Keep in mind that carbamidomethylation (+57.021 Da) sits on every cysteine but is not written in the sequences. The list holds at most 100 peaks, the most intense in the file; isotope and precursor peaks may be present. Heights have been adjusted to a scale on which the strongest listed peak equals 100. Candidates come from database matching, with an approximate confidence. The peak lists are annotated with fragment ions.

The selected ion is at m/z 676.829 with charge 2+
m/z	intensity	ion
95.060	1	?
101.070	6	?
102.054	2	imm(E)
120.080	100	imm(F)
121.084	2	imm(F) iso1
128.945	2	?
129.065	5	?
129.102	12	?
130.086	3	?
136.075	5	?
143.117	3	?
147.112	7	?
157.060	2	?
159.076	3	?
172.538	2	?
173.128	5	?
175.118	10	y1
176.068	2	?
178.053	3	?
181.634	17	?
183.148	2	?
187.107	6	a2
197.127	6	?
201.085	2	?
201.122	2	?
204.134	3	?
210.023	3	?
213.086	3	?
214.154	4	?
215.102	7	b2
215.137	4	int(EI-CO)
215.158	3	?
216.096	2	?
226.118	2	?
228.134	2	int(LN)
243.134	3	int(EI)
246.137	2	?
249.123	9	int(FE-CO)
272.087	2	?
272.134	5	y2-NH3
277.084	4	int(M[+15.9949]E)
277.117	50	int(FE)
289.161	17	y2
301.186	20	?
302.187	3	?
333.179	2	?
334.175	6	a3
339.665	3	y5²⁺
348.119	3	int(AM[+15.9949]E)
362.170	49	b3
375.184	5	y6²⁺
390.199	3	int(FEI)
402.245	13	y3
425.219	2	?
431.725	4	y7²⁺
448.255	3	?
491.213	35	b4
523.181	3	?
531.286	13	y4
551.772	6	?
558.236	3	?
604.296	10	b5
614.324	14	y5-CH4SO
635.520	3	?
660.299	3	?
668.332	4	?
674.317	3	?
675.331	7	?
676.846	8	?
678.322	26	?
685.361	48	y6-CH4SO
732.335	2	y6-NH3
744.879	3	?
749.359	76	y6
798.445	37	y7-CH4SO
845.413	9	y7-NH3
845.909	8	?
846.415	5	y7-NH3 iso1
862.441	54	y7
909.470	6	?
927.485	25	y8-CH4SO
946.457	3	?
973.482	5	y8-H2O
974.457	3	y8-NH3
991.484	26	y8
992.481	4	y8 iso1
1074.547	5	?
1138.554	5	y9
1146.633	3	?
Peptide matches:
#1 [+27.9949]-SVFEIAM[+15.9949]ELNR	probable
PTMs: formylation on the N-terminus and oxidation on M7; Chemical formula: C58H93N15O20S; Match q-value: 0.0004; Protein's organism: Mus musculus; Order not shown by the fragments: S1-V2

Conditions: The sample originates from Mus musculus. Conditions of this sample: material: keratinocytes; genotype: Cre-inducible TurboID-MAP3K1 transgenic. Digestion: trypsin. MS/MS on Orbitrap Eclipse, fragmentation by HCD.